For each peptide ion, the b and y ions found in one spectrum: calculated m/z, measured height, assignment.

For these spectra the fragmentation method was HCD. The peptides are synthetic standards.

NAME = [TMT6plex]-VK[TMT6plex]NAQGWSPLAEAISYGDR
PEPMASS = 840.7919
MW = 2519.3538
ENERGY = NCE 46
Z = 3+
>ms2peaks
175.119 999 [y(1)]
290.146 60 [y(2)]
329.239 340 [b(1)]
343.752 120 [b(2)^2]
347.167 110 [y(3)]
400.773 410 [b(3)^2]
436.292 280 [b(4)^2]
500.321 719 [b(5)^2]
510.231 170 [y(4)]
528.832 579 [b(6)^2]
597.263 230 [y(5)]
621.872 220 [b(7)^2]
665.388 260 [b(8)^2]
686.497 150 [b(2)]
710.347 130 [y(6)]
781.384 300 [y(7)]
800.539 240 [b(3)]
871.577 120 [b(4)]
910.427 100 [y(8)]
981.464 250 [y(9)]
999.635 130 [b(5)]
1056.657 130 [b(6)]
1094.548 70 [y(10)]
1191.600 120 [y(11)]
1278.632 90 [y(12)]

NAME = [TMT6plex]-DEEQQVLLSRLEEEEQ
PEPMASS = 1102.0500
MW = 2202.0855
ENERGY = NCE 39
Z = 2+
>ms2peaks
147.076 190 [y(1)]
276.119 40 [y(2)]
345.197 989 [b(1)]
474.240 609 [b(2)]
603.282 669 [b(3)]
714.388 160 [b(10)^2]
731.341 619 [b(4)]
835.452 220 [b(12)^2]
859.399 999 [b(5)]
899.973 250 [b(13)^2]
932.432 100 [y(7)]
958.468 659 [b(6)]
964.494 150 [b(14)^2]
1019.464 210 [y(8)]
1029.016 190 [b(15)^2]
1071.552 490 [b(7)]
1132.548 190 [y(9)]
1184.636 140 [b(8)]
1245.632 200 [y(10)]
1271.668 50 [b(9)]
1344.701 130 [y(11)]
1472.759 120 [y(12)]
1600.818 100 [y(13)]
1729.860 90 [y(14)]

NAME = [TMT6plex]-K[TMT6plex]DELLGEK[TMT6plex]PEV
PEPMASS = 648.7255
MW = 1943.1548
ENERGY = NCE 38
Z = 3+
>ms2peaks
118.086 10 [y(1)]
247.129 30 [y(2)]
294.218 60 [b(1)^2]
344.182 330 [y(3)]
351.223 70 [y(4)^2]
351.731 989 [b(2)^2]
415.745 100 [y(5)^2]
416.252 999 [b(3)^2]
472.794 539 [b(4)^2]
529.337 380 [b(5)^2]
557.847 190 [b(6)^2]
587.428 50 [b(1)]
621.861 30 [y(9)^2]
622.369 270 [b(7)^2]
701.440 270 [y(4)]
702.455 190 [b(2)]
800.997 110 [b(8)^2]
830.482 70 [y(5)]
831.498 110 [b(3)]
887.504 380 [y(6)]
944.582 100 [b(4)]
1000.588 130 [y(7)]
1057.666 70 [b(5)]
1113.672 70 [y(8)]
1114.687 70 [b(6)]
1242.714 90 [y(9)]
1243.730 160 [b(7)]
1357.741 10 [y(10)]

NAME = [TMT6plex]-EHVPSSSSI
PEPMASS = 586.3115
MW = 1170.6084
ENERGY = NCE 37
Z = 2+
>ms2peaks
132.102 60 [y(1)]
219.134 160 [y(2)]
306.166 20 [y(3)]
346.700 70 [b(4)^2]
359.213 110 [b(1)]
390.216 110 [b(5)^2]
433.732 40 [b(6)^2]
496.272 739 [b(2)]
577.283 120 [y(6)]
595.340 999 [b(3)]
692.393 10 [b(4)]
779.425 30 [b(5)]
866.457 20 [b(6)]
953.489 10 [b(7)]

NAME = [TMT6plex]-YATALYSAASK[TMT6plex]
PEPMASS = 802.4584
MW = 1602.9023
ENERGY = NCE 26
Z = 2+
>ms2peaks
376.276 400 [y(1)]
393.234 649 [b(1)]
463.308 529 [y(2)]
464.271 569 [b(2)]
534.345 460 [y(3)]
565.318 569 [b(3)]
605.382 370 [y(4)]
636.355 689 [b(4)]
692.414 889 [y(5)]
749.440 949 [b(5)]
855.477 999 [y(6)]
912.503 579 [b(6)]
968.561 579 [y(7)]
999.535 270 [b(7)]
1039.599 410 [y(8)]
1070.572 220 [b(8)]
1140.646 509 [y(9)]
1141.609 420 [b(9)]
1211.683 559 [y(10)]
1228.641 140 [b(10)]